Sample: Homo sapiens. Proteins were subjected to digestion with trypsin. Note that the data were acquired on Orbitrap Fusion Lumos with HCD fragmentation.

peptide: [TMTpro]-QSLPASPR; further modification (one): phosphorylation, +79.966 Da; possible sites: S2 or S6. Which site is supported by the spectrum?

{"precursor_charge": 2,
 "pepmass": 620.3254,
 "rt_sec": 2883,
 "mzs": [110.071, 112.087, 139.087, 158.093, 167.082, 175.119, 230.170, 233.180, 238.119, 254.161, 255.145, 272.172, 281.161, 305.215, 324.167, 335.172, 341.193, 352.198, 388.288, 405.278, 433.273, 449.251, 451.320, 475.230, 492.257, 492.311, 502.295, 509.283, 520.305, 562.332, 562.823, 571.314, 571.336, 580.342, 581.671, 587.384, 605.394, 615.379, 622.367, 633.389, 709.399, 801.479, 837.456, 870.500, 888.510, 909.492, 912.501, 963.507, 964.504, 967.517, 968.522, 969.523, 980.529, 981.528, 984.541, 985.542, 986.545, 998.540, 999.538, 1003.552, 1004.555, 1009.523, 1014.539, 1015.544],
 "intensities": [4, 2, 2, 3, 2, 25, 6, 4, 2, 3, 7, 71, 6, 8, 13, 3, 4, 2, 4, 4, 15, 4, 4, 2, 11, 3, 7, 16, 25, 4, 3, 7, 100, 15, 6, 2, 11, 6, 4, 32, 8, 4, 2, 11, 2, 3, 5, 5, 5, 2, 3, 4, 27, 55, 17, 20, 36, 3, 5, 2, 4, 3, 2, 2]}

b2 at 520.305, b3 at 633.389 and b5 at 801.479 can be explained by S6 but not by S2. Result: site S6, [TMTpro]-QSLPAS[Phospho]PR.

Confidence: secure, 99%
Assigned peaks:
precursor-H3PO4++	571.336
y2	272.172
b3	633.389
b2	520.305
y1	175.119
y5-H3PO4	509.283
b1	433.273
a3	605.394
b6-H3PO4	870.500
y7-H3PO4	709.399
whole tag	305.215
y2-NH3	255.145
b2-H2O	502.295
b3-H2O	615.379
y3-H3PO4	341.193
y6-H3PO4	622.367
a1	405.278
b5	801.479
a2	492.311
y1-NH3	158.093
y2-H2O	254.161
imm R-NH3	112.087